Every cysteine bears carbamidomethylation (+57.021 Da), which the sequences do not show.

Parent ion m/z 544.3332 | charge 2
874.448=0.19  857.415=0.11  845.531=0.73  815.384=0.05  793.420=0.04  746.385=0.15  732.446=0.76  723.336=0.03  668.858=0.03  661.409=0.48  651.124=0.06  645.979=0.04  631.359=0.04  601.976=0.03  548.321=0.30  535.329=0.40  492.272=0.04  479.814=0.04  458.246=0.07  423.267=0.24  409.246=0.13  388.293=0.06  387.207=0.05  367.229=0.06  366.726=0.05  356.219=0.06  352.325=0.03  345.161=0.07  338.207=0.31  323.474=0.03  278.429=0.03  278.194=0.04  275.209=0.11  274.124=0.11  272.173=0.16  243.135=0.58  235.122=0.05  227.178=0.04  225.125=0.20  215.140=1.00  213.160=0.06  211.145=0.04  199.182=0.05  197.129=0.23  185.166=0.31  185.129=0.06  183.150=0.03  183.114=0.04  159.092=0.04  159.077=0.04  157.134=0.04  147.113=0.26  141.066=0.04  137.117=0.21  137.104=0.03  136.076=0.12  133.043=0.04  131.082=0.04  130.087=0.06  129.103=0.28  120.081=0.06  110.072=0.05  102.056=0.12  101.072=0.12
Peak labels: 102.056 -> a1, 129.103 -> y1-H2O, 130.087 -> y1-NH3, 133.043 -> C(cam) immonium, 147.113 -> y1, 157.134 -> internal-LA-CO, 185.129 -> internal-LA, 199.182 -> internal-LL-CO, 215.140 -> a2, 225.125 -> b2-H2O, 227.178 -> internal-LL, 243.135 -> b2, 274.124 -> internal-LC, 275.209 -> y2, 338.207 -> b3-H2O, 345.161 -> internal-ALC, 356.219 -> b3, 366.726 -> y6(2+), 387.207 -> internal-LCL, 388.293 -> y3, 409.246 -> b4-H2O, 423.267 -> y7(2+), 458.246 -> internal-LALC, 479.814 -> y8(2+), 535.329 -> prec-H2O(2+), 548.321 -> y4, 661.409 -> y5, 732.446 -> y6, 845.531 -> y7
Assignment: ELLALCLKK 99%
Modified residues: only the fixed ones; Formula: C49H90N12O13S; Calculated mass: 1086.6471 Da; Precursor mass error: +4.4 ppm; Backbone bonds with an ion: 8 of 8; Protein match: 60S ribosomal export protein NMD3 (NMD3, Q96D46); Position in protein: 77-85; Species: Homo sapiens; Precursor neutral mass: 1086.652 Da

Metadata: Organism(s): Homo sapiens. The sample: extract: whole proteome; method: triplex SILAC (light/medium/heavy), basic reversed-phase fractionation, Q Exactive; silac mix: light DMSO, medium lenalidomide 1 uM, heavy lenalidomide 10 uM; fraction: 13. Digestion was done with trypsin. The technique used to fragment the peptides was HCD.